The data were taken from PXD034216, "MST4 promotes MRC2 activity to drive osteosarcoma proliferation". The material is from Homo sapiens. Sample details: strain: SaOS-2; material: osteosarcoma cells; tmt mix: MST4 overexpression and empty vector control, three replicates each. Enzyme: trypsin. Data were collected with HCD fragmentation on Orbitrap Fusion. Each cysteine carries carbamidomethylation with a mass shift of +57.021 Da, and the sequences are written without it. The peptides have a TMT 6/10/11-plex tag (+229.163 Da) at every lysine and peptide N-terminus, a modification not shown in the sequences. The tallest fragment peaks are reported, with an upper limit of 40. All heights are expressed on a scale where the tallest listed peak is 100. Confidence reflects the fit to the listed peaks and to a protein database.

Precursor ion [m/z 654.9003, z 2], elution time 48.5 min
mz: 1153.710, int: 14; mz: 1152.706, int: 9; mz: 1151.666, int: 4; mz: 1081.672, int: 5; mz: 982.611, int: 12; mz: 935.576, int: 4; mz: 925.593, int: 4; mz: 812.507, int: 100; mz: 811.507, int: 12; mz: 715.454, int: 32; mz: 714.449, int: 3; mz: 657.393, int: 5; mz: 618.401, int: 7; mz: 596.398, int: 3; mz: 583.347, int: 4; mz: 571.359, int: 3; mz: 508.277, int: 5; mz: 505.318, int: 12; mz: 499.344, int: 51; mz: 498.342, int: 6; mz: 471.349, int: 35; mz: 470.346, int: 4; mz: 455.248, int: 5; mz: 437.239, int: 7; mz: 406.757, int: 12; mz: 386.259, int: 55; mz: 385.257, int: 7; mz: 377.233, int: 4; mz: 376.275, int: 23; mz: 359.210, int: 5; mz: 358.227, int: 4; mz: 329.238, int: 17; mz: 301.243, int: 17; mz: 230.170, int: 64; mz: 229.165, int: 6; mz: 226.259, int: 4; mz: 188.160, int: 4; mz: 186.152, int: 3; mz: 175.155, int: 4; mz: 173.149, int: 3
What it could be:
#1 EISNFLK	0.50
Measured neutral mass: 1307.786 Da
Peak assignments: 230.170 is intact tag; 359.210 is b1; 376.275 is y1; 471.349 is y2-H2O